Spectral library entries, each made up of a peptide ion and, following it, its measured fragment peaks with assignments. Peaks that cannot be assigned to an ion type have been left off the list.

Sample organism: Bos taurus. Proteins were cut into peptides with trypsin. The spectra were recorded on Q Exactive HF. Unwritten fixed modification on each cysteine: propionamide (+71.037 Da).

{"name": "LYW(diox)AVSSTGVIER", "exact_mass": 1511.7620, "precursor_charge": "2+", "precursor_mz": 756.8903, "mz": [136.08,175.12,249.16,277.15,495.22,566.25,761.42,848.45,947.51,1018.55], "rel": [388,169,366,184,351,156,153,999,451,278], "annotation": ["immonium Y","y1","a2","b2","b3","b4","y7","y8","y9","y10"]}
P(correct): 90%

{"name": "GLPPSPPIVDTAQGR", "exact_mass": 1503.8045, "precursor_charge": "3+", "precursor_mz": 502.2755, "mz": [143.12,171.11,175.12,232.14,282.14,360.20,379.20,431.24,527.29,532.28,589.33,629.30,647.31,667.86,728.37,746.37,759.43], "rel": [592,192,252,124,141,289,198,314,446,516,999,215,759,249,122,299,123], "annotation": ["a2","b2","y1","y2","int PPS","y3","int PPSP","y4","y10++","y5","int PPSPPI","y6-H2O","y6","y13++","y7-H2O","y7","b8"]}
P(correct): 99%